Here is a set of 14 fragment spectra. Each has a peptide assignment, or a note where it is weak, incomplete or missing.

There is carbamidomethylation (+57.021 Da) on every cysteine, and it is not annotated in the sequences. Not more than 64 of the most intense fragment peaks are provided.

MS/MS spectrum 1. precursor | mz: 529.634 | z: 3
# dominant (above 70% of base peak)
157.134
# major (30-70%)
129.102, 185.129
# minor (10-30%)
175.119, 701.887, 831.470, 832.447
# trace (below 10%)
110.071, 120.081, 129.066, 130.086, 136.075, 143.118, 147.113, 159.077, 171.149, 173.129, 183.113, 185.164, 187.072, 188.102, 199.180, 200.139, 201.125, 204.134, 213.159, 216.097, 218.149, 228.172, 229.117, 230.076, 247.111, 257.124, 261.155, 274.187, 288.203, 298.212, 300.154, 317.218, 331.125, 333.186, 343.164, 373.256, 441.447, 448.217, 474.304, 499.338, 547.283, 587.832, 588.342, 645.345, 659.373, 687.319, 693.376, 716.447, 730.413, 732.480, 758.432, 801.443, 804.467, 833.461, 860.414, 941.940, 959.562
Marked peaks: a2 = 157.134, int(TV-CO) = 173.129, y1 = 175.119, int(TV-H2O) = 183.113, b2 = 185.129, int(NT-CO) = 188.102, int(TV) = 201.125, int(NT) = 216.097, int(LD) = 229.117, int(DN) = 230.076, y2 = 274.187, b3 = 298.212, int(DNT) = 331.125, int(LDN) = 343.164, y3 = 373.256, y4 = 474.304, y10²⁺ = 587.832, y5 = 588.342, y11²⁺ = 645.345, y12-NH3²⁺ = 693.376, y12²⁺ = 701.887, y6 = 716.447, y13²⁺ = 758.432, y7 = 831.470, y8 = 959.562
Rank 1: ALLDNTKDKNTVVR [99%]
Chemical formula: C67H119N21O23 | Theoretical neutral mass: 1585.8788 Da

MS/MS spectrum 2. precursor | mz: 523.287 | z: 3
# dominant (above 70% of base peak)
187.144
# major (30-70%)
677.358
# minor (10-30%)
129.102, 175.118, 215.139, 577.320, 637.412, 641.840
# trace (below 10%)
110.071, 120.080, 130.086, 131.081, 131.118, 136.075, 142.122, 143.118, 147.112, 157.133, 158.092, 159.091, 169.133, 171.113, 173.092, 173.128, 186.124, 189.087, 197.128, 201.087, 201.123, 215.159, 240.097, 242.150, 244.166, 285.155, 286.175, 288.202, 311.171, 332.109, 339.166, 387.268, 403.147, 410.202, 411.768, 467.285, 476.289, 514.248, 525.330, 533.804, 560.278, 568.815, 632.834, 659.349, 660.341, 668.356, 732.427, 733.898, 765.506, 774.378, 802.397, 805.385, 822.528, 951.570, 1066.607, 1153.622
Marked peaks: immonium H = 110.071, y1-NH3 = 158.092, int(AE-CO) = 173.092, y1 = 175.118, int(GK) = 186.124, a2 = 187.144, b2-H2O = 197.128, int(AE) = 201.087, b2 = 215.139, b3 = 286.175, y2 = 288.202, int(ESD) = 332.109, y3 = 387.268, int(AESD) = 403.147, y7²⁺ = 411.768, y8-H2O²⁺ = 467.285, y8²⁺ = 476.289, b10-NH3²⁺ = 514.248, y9²⁺ = 533.804, y10²⁺ = 577.320, y11-H2O²⁺ = 632.834, y5 = 637.412, y11²⁺ = 641.840, y12-H2O²⁺ = 668.356, y12²⁺ = 677.358, y13²⁺ = 733.898, y6 = 765.506, y7 = 822.528, y8 = 951.570, y9 = 1066.607, y10 = 1153.622
Rank 1: TLAESDEGKLHVLR [99%]
Chemical formula: C67H114N20O23 | Theoretical neutral mass: 1566.8366 Da

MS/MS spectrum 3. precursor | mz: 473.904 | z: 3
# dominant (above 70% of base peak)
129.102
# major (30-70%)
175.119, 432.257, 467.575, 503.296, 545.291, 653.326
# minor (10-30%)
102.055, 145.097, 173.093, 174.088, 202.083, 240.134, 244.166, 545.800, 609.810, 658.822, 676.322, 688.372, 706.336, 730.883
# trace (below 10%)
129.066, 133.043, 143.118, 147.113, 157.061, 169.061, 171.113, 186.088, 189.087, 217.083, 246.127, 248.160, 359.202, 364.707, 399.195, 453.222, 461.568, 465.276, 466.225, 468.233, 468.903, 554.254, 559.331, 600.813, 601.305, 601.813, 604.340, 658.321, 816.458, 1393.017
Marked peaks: immonium E = 102.055, immonium C(cam) = 133.043, a2 = 174.088, y1 = 175.119, b2 = 202.083, y7²⁺ = 465.276, precursor-NH3³⁺ = 468.233, y8²⁺ = 545.291, y4 = 559.331, y9-H2O²⁺ = 600.813, y9-NH3²⁺ = 601.305, y9²⁺ = 609.810, y10²⁺ = 653.326, y5 = 688.372, y6 = 816.458
Rank 1: NSECLKEQQKR [99%]
Chemical formula: C56H98N20O21S | Theoretical neutral mass: 1418.6936 Da

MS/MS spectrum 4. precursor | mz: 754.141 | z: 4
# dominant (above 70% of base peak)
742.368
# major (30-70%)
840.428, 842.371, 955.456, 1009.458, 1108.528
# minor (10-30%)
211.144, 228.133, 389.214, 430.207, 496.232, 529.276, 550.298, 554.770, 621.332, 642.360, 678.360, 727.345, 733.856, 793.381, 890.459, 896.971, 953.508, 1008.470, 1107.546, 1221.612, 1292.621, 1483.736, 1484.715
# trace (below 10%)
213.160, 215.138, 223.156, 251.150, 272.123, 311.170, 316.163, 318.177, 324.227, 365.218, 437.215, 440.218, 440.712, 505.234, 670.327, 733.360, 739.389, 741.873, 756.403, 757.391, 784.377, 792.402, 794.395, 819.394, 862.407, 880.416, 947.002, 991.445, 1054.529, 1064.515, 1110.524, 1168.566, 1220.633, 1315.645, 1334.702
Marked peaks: y5²⁺ = 316.163, b6 = 670.327, y15²⁺ = 840.428, y16²⁺ = 896.971, b11 = 1221.612, b12 = 1334.702
Rank 1: (+42.01)-MVSNPVHGLPFLPGTSFKDSTKTAFHR [60%]

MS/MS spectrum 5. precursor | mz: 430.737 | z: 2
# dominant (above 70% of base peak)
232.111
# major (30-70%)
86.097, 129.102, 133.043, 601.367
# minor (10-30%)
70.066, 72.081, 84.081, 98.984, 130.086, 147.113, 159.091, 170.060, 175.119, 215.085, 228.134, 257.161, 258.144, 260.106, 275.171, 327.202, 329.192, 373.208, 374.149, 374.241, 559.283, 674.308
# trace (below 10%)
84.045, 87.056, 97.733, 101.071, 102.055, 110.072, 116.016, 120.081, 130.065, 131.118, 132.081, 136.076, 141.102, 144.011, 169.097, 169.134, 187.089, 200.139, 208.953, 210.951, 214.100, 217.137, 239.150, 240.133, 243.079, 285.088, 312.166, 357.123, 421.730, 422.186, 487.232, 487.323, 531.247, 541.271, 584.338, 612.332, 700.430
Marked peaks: immonium V = 72.081, immonium Q-NH3 = 84.045, immonium K-NH3 = 84.081, immonium L/I = 86.097, immonium N = 87.056, immonium Q = 101.071, y1-H2O = 129.102, y1-NH3 = 130.086, a1 = 133.043, y1 = 147.113, int(NL-CO) = 200.139, int(NL) = 228.134, a2 = 232.111, y2-H2O = 257.161, y2-NH3 = 258.144, b2 = 260.106, y2 = 275.171, int(VNL) = 327.202, b3-NH3 = 357.123, b3 = 374.149, y3 = 374.241, precursor-H2O²⁺ = 421.730, b4 = 487.232, y4 = 487.323, y5-NH3 = 584.338, y5 = 601.367, y6 = 700.430
Rank 1: CVNLVQK [99%]
Chemical formula: C36H65N11O11S | Theoretical neutral mass: 859.4586 Da

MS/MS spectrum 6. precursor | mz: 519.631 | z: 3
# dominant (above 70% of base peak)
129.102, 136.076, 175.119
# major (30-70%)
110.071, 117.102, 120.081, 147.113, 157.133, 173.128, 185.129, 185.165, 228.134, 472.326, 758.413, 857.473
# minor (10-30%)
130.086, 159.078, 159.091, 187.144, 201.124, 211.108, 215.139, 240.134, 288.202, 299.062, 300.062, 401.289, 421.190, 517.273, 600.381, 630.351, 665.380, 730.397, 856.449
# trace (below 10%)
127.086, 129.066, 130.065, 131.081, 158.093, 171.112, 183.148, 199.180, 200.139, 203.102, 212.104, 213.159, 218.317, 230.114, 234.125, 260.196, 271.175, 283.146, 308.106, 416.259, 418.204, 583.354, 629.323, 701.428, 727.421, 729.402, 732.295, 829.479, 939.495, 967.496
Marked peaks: y1-NH3 = 158.093, y1 = 175.119, a2 = 200.139, b2-NH3 = 211.108, b2 = 228.134, y2-NH3 = 271.175, y2 = 288.202, y3 = 401.289, y4 = 472.326, y5-NH3 = 583.354, y5 = 600.381, y11²⁺ = 665.380, y6 = 701.428, y12²⁺ = 729.402, b7 = 856.449, b8-H2O = 939.495
Rank 1: VQTRLEETQALLR [99%]
Chemical formula: C66H117N21O22 | Theoretical neutral mass: 1555.8682 Da

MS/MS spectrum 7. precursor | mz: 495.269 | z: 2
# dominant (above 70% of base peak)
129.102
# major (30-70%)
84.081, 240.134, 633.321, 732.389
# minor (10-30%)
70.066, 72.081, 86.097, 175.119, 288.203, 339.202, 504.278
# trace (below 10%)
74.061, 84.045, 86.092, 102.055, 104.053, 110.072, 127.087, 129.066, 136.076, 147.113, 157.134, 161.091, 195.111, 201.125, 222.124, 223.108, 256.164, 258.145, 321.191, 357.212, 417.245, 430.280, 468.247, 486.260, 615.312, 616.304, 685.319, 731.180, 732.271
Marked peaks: immonium V = 72.081, immonium E-H2O = 84.045, immonium K-NH3 = 84.081, immonium L/I = 86.097, a1 = 102.055, y1 = 175.119, b2-H2O = 240.134, b2 = 258.145, y2 = 288.203, b3-H2O = 339.202, b3 = 357.212, y3 = 417.245, b4-H2O = 468.247, b4 = 486.260, y4 = 504.278, y5-H2O = 615.312, y5 = 633.321, y6 = 732.389
Rank 1: EKVESELR [99%]
Chemical formula: C41H72N12O16 | Theoretical neutral mass: 988.5189 Da

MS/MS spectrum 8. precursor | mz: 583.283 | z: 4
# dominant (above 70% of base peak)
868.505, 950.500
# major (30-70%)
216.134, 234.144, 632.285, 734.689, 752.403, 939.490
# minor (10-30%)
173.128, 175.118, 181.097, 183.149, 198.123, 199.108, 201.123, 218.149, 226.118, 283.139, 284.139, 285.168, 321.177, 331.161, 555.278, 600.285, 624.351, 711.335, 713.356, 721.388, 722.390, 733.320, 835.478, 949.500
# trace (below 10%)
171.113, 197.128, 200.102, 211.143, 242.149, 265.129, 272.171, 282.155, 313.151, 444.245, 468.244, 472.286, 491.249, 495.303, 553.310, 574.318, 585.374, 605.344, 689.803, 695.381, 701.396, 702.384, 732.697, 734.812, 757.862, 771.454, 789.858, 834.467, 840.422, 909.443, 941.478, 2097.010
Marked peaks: b3 = 200.102, y2-H2O = 216.134, y2 = 234.144, int(AGR) = 285.168, y3 = 321.177, y4 = 468.244, y5 = 555.278, y10-CH4SO²⁺ = 600.285, b7-H2O = 605.344, y10²⁺ = 632.285, y11²⁺ = 689.803, y12²⁺ = 733.320, y19³⁺ = 734.689, b8 = 752.403, y13-CH4SO²⁺ = 757.862, y13²⁺ = 789.858
Rank 1: GAAGRPLELSDFRM(+15.99)EESFSSK [99%]
Chemical formula: C99H156N28O35S | Theoretical neutral mass: 2329.1009 Da

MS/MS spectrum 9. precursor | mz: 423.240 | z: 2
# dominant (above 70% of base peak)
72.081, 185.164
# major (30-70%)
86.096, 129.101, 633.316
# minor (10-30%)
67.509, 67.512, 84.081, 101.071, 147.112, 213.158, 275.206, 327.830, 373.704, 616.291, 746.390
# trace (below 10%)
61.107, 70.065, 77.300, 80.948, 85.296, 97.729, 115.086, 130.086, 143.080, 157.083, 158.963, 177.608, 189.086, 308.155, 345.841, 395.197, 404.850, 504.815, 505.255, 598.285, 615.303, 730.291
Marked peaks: immonium V = 72.081, immonium K-NH3 = 84.081, immonium L/I = 86.096, immonium Q = 101.071, y1-H2O = 129.101, y1-NH3 = 130.086, y1 = 147.112, a2 = 185.164, b2 = 213.158, y2 = 275.206, y5-H2O²⁺ = 308.155, y6²⁺ = 373.704, y4 = 505.255, y5-H2O = 615.303, y5-NH3 = 616.291, y5 = 633.316
Rank 1: VLQDDKK [99%]
Chemical formula: C36H64N10O13 | Theoretical neutral mass: 844.4654 Da

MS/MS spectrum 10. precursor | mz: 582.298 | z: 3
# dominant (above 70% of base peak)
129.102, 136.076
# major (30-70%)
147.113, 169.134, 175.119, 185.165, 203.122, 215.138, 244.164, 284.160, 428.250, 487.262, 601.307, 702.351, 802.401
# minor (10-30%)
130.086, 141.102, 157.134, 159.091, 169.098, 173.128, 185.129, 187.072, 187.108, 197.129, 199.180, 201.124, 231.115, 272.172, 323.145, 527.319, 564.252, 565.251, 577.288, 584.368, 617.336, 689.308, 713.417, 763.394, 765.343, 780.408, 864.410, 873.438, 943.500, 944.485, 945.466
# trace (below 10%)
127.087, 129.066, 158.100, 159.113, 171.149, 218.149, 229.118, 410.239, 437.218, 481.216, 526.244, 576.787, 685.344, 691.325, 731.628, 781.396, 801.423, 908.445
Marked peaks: immonium Y = 136.076, y1 = 175.119, b7²⁺ = 437.218, y4 = 487.262, b4 = 526.244, y5 = 601.307, b5 = 689.308, y6 = 702.351, y7 = 801.423, b6 = 802.401, b7 = 873.438, y9 = 943.500
Rank 1: HIM(+15.99)QYIAAVTNPSQR [99%]
Chemical formula: C75H121N23O23S | Theoretical neutral mass: 1743.8726 Da

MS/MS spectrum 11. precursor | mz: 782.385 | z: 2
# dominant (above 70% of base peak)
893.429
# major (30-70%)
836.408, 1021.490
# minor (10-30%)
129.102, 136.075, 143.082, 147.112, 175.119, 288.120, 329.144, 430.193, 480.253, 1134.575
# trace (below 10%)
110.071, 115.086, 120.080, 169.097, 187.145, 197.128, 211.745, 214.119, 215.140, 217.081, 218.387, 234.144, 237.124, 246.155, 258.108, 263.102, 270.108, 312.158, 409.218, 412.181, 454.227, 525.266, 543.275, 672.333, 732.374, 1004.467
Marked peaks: a2 = 115.086, immonium Y = 136.075, b2 = 143.082, y1 = 175.119, int(TL-CO) = 187.145, int(TL-H2O) = 197.128, b3 = 214.119, int(TL) = 215.140, int(DT) = 217.081, int(AAD) = 258.108, int(ADT-H2O) = 270.108, int(ADT) = 288.120, b4 = 329.144, y3 = 409.218, b5-H2O = 412.181, b5 = 430.193, y4 = 480.253, b6-H2O = 525.266, b6 = 543.275, y7 = 836.408, y8 = 893.429, y9-NH3 = 1004.467, y9 = 1021.490, y10 = 1134.575
Rank 1: AAADTLQGPMQAAYR [99%]
Chemical formula: C66H106N20O22S | Theoretical neutral mass: 1562.7511 Da

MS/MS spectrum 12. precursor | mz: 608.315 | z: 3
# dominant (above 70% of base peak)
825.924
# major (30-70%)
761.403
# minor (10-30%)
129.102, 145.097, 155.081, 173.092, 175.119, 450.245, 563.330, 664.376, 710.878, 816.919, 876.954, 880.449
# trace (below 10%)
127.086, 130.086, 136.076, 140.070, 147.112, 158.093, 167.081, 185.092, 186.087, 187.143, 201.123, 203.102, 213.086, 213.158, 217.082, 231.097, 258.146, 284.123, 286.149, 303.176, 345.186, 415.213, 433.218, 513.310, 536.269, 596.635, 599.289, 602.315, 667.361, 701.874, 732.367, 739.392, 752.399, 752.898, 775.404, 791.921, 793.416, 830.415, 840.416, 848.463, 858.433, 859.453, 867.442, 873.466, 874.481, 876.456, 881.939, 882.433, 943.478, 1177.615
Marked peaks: a2 = 145.097, b2-H2O = 155.081, y1-NH3 = 158.093, int(PS-H2O) = 167.081, b2 = 173.092, y1 = 175.119, int(PS) = 185.092, int(SL) = 201.123, int(TE-CO) = 203.102, int(TE-H2O) = 213.086, int(SE) = 217.082, int(TE) = 231.097, b3-H2O = 284.123, y2-NH3 = 286.149, y2 = 303.176, int(TSR) = 345.186, y3-NH3 = 433.218, y3 = 450.245, y4 = 563.330, precursor-H2O³⁺ = 602.315, y5 = 664.376, y11²⁺ = 667.361, y12-H2O²⁺ = 701.874, y12²⁺ = 710.878, y13-H2O²⁺ = 752.399, y13-NH3²⁺ = 752.898, y13²⁺ = 761.403, y6-H2O = 775.404, y6 = 793.416, y14-H2O²⁺ = 816.919, y14²⁺ = 825.924, y15-H2O²⁺ = 867.442, y15²⁺ = 876.456, y15²⁺ iso1 = 876.954, y7 = 880.449, b9 = 943.478, y10 = 1177.615
Rank 1: ATETSRPSLSETLFQR [99%]
Chemical formula: C77H127N23O28 | Theoretical neutral mass: 1821.9221 Da

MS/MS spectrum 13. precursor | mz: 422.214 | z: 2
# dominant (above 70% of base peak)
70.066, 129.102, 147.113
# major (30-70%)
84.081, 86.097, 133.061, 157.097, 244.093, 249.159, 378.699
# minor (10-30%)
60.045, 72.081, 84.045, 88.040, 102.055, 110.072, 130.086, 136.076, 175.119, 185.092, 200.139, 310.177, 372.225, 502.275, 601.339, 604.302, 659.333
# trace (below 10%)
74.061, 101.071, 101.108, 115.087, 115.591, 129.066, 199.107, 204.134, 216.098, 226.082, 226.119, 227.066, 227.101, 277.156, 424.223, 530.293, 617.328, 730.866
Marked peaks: a1 = 60.045, immonium P = 70.066, immonium T = 74.061, immonium E-H2O = 84.045, immonium K-NH3 = 84.081, immonium Q = 101.071, immonium K = 101.108, immonium E = 102.055, y1-H2O = 129.102, y1-NH3 = 130.086, y1 = 147.113, a2 = 157.097, b2 = 185.092, y3 = 372.225, y7²⁺ = 378.699, y5 = 530.293, y6 = 659.333
Rank 1: SPEGTPQK [99%]
Chemical formula: C35H58N10O14 | Theoretical neutral mass: 842.4134 Da

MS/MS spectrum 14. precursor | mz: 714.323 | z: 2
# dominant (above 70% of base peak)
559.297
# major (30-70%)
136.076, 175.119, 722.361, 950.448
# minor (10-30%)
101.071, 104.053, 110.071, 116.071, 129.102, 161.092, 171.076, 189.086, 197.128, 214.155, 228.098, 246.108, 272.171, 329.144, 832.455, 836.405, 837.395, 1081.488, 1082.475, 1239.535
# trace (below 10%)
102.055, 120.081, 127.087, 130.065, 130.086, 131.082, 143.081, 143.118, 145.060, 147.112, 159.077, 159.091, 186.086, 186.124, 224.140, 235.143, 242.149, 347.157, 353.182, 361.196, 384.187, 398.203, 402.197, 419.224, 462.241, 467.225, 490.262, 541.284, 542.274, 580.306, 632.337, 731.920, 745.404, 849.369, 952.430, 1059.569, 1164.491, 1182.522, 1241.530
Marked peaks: immonium M = 104.053, int(GT-CO) = 131.082, immonium Y = 136.076, int(SG) = 145.060, int(GT) = 159.077, immonium W = 159.091, a2 = 161.092, b2-H2O = 171.076, y1 = 175.119, b2 = 189.086, b3-H2O = 228.098, b3 = 246.108, b4-H2O = 329.144, b4 = 347.157, y2 = 361.196, y3 = 462.241, y4-H2O = 541.284, y4-NH3 = 542.274, y4 = 559.297, y5 = 722.361, y6 = 836.405, y7 = 950.448, y8 = 1081.488
Rank 1: TSGTMNNYPTWR [99%]
Chemical formula: C61H90N18O20S | Theoretical neutral mass: 1426.6299 Da

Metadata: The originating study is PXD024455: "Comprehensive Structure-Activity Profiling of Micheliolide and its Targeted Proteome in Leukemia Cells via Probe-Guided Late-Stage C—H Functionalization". The biological source of the sample is Homo sapiens. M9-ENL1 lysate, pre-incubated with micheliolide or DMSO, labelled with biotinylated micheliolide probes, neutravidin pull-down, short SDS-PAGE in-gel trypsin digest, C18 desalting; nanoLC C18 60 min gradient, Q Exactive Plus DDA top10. Recorded for this sample: strain: M9-ENL1; material: cell lysate; extract: neutravidin pull-down with biotinylated micheliolide probe. Proteins were cut into peptides with trypsin. The instrument in this experiment was Q Exactive Plus; ions were fragmented by HCD.